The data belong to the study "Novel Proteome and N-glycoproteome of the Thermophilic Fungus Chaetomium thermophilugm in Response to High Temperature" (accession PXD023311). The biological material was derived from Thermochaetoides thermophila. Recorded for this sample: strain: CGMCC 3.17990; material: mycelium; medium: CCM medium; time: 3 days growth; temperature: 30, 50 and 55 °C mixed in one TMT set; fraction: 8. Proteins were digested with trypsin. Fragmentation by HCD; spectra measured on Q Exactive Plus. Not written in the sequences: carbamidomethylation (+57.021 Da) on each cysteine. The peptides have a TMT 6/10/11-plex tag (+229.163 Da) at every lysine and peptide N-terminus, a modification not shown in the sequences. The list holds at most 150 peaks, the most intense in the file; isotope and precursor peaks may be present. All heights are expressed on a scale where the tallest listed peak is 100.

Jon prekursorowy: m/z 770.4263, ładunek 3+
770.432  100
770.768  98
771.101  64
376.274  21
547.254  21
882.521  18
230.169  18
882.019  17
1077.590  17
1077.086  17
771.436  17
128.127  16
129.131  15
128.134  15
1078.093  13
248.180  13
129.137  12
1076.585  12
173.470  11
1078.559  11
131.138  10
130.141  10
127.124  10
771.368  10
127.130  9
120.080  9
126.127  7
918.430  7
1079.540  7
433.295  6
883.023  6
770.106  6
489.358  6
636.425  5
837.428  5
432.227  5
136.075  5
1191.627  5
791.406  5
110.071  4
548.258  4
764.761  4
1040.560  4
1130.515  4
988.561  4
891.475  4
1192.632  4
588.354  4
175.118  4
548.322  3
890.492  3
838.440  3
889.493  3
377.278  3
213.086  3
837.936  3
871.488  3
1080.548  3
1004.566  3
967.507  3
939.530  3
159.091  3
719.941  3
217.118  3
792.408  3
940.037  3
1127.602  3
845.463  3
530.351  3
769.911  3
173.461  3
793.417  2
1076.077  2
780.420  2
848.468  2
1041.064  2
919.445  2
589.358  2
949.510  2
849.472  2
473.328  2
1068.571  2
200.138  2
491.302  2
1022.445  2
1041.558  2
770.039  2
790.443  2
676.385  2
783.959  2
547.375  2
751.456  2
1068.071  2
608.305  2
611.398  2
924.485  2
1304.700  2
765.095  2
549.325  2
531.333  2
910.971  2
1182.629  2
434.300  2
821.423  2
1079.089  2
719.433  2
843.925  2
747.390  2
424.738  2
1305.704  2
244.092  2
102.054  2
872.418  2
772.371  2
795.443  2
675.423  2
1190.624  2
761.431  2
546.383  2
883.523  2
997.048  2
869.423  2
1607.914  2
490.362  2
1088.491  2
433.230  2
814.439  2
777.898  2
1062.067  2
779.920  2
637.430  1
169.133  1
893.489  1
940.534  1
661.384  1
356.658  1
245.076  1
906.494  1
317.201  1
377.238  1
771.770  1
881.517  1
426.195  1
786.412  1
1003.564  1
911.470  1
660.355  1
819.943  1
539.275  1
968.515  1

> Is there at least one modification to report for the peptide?
None to report.

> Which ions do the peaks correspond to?
770.432: parent+++; 770.768: parent+++ isotope; 771.101: parent+++ 2nd isotope; 376.274: y1; 547.254: b3; 882.521: y11++ isotope; 230.169: cleaved tag; 882.019: y11++; 771.436: parent+++ 3rd isotope; 128.127: reporter ion; 129.131: reporter ion; 128.134: reporter ion; 129.137: reporter ion; 131.138: reporter ion; 130.141: reporter ion; 127.124: reporter ion; 127.130: reporter ion; 120.080: F immonium; 126.127: reporter ion; 883.023: y11++ 2nd isotope; 489.358: y2; 636.425: y3; 837.428: b11++; 432.227: b2; 548.258: b3 isotope; 764.761: parent-NH3+++; 838.440: b11++ 2nd isotope; 377.278: y1 isotope; 837.936: b11++ isotope; 967.507: b13++; 939.530: y12++; 719.941: y8++ isotope; 940.037: y12++ isotope; 780.420: b10++ isotope; 783.959: y9++; 751.456: y4; 611.398: y6++; 765.095: parent-NH3+++ isotope; 910.971: b12++; 719.433: y8++; 102.054: E immonium; 872.418: b6; 883.523: y11++ 3rd isotope; 997.048: y13++; 490.362: y2 isotope; 1088.491: b8; 433.230: b2 isotope; 779.920: b10++; 637.430: y3 isotope; 940.534: y12++ 2nd isotope; 317.201: b1; 911.470: b12++ isotope

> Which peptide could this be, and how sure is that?
SDDPVESELKDFIK
Conf.: 90%

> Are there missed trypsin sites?
The peptide has 1, after K10.

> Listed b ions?
b1, b2, b3, b6, b8, b10, b11, b12 and b13.